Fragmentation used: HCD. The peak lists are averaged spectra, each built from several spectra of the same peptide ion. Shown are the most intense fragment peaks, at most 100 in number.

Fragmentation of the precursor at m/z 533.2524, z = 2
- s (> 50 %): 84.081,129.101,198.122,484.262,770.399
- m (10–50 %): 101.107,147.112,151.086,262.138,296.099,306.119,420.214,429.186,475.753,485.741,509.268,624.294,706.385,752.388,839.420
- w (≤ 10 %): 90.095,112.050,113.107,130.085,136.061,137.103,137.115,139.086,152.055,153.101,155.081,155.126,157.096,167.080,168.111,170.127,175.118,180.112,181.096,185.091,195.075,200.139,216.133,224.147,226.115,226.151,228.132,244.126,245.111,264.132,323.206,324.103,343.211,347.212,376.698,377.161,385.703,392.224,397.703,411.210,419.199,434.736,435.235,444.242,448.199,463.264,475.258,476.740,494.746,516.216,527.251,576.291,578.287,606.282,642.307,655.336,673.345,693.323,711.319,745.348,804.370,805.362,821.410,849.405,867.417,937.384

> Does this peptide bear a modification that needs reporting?
The answer is yes: phosphorylation on S2.

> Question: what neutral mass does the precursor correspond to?
It comes to 1064.490 Da, via (m/z − 1.00728) × 2.

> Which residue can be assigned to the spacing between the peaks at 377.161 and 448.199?
It works out to 71.038, which fits alanine (A) (residue mass 71.037).

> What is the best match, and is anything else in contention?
{"KS(+79.97)PPKADDK": 0.99}

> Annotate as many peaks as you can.
imm(K-NH3) = 84.081 | a_1 = 101.107 | y_1-H2O = 129.101 | y_1-NH3 = 130.085 | y_1 = 147.112 | b_2-H3PO4 = 198.122 | internal KA = 200.139 | internal PK = 226.151 | y_2-H2O = 244.126 | y_2-NH3 = 245.111 | y_2 = 262.138 | b_2 = 296.099 | internal PPK = 323.206 | y_7-H2O 2+ = 376.698 | y_3 = 377.161 | y_7 2+ = 385.703 | b_4-H3PO4 = 392.224 | b_8-H3PO4 2+ = 411.210 | y_8-H3PO4 2+ = 420.214 | y_4 = 448.199 | precursor-H3PO4 2+ = 484.262 | internal PPKAD = 509.268 | y_5 = 576.291 | internal PPKADD = 624.294 | y_6-H2O = 655.336 | y_6 = 673.345 | b_7-H3PO4 = 706.385 | y_7-H2O = 752.388 | y_7 = 770.399 | b_7 = 804.370 | b_7 M+1 = 805.362 | b_8-H3PO4 = 821.410 | y_8-H3PO4 = 839.420 | y_8 = 937.384

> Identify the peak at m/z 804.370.
m/z 804.370 represents b_7, namely the first 7 residues (KSPPKAD), charge 1+.